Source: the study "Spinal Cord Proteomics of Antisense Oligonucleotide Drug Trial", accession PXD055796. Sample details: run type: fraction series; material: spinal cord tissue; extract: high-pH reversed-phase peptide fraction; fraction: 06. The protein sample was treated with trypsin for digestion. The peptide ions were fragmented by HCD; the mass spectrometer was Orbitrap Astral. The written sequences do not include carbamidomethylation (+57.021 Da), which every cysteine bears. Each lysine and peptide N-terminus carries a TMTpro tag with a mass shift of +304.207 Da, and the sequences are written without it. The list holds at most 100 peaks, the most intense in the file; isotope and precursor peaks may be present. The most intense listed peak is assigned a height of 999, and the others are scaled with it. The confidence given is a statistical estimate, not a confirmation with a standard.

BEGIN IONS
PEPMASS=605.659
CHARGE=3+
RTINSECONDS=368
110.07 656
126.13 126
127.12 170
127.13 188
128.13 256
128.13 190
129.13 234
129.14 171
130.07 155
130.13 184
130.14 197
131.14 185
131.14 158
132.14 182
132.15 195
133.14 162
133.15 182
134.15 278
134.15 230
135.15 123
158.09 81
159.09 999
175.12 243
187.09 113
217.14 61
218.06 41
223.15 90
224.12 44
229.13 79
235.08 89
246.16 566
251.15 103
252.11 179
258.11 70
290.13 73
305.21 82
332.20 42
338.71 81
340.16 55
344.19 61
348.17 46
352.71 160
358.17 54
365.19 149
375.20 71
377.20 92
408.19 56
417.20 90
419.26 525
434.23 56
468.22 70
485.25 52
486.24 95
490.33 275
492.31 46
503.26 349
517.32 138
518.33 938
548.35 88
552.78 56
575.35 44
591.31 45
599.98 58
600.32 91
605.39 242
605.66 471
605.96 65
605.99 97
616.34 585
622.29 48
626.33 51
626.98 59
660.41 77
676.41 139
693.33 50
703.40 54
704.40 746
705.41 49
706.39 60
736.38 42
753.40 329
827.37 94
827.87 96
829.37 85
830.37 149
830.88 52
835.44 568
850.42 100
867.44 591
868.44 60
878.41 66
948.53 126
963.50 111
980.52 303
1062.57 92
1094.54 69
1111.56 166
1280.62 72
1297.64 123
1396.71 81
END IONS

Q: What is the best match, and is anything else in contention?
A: NVWMINHLQEAR
Assignment confidence: secure

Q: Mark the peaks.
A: 175.12: y1, 246.16: y2, 375.20: y3, 503.26: y4, 616.34: y5, 753.40: y6, 377.20: y6(2+), 867.44: y7, 434.23: y7(2+), 980.52: y8, 1111.56: y9, 1297.64: y10, 1396.71: y11, 419.26: b1, 518.33: b2, 704.40: b3, 835.44: b4, 948.53: b5, 1062.57: b6, 600.32: b7(2+), 158.09: y1-17, 229.13: y2-17, 358.17: y3-17, 485.25: y4-18, 736.38: y6-17, 850.42: y7-17, 963.50: y8-17, 1094.54: y9-17, 1280.62: y10-17, 591.31: b7-18(2+), 490.33: a2, 676.41: a3, 599.98: precursor-17(3+), 605.66: precursor(3+), 223.15: int(HL-28), 224.12: int(NH-28), 251.15: int(HL), 252.11: int(NH), 258.11: int(QE), 365.19: int(INH), 417.20: int(VWM), 110.07: H immonium, 159.09: W immonium, 305.21: intact tag, 126.13: reporter, 127.12: reporter, 127.13: reporter, 128.13: reporter, 128.13: reporter, 129.13: reporter, 129.14: reporter, 130.13: reporter, 130.14: reporter, 131.14: reporter, 131.14: reporter, 132.14: reporter, 132.15: reporter, 133.14: reporter, 133.15: reporter, 134.15: reporter, 134.15: reporter, 135.15: reporter, 605.99: precursor(3+)+i, 705.41: b3+i, 868.44: y7+i

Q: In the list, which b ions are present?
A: b1, b2, b3, b4, b5, b6 and b7.

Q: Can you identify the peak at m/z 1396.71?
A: You are looking at y11 at m/z 1396.71, which corresponds to the last 11 residues (VWMINHLQEAR), charge 1+.